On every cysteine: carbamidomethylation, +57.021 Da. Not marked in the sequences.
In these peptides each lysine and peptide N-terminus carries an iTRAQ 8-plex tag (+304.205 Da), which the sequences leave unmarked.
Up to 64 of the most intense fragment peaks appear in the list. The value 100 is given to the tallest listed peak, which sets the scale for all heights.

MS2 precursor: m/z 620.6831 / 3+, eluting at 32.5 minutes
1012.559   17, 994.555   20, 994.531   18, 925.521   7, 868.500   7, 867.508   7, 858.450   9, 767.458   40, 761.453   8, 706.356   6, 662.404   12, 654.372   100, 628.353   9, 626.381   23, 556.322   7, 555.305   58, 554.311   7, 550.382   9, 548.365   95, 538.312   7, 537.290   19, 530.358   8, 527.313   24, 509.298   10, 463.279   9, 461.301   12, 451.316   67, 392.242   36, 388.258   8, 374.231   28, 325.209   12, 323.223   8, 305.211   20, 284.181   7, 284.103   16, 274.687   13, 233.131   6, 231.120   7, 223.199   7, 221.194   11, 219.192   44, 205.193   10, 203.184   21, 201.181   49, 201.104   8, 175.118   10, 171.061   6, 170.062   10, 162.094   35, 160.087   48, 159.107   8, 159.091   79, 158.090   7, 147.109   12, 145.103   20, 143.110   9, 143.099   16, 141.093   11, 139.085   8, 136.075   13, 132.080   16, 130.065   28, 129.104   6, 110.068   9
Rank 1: SYVITGSWNPK (confidence 99%)
Chemical formula: C72[13C]14H134N20[15N]2O23
Theoretical neutral mass: 1859.0403 Da
Explained intensity: 52%
Bond coverage: 10 of 10
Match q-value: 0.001
Protein: Rab GTPase-activating protein 1 (Rabgap1, A2AWA9)
Position in protein: 373-383
Species: Mus musculus
Neutral mass: 1859.027 Da
Order taken from the database: none
Peak labels:
  451.316 y_1
  548.365 y_2
  274.687 y_2(2+)
  662.404 y_3
  392.242 b_1
  555.305 b_2
  654.372 b_3
  767.458 b_4
  868.500 b_5
  925.521 b_6
  1012.559 b_7
  530.358 y_2-H2O
  537.290 b_2-H2O
  994.555 b_7-H2O
  527.313 a_2
  626.381 a_3
  136.075 imm. Y
  159.091 imm. W
  305.211 whole tag

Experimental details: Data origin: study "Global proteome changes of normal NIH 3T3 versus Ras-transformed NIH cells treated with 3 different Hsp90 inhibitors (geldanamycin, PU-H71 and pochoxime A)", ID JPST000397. Source species: Mus musculus. Protease: trypsin. Instrument | TripleTOF 5600.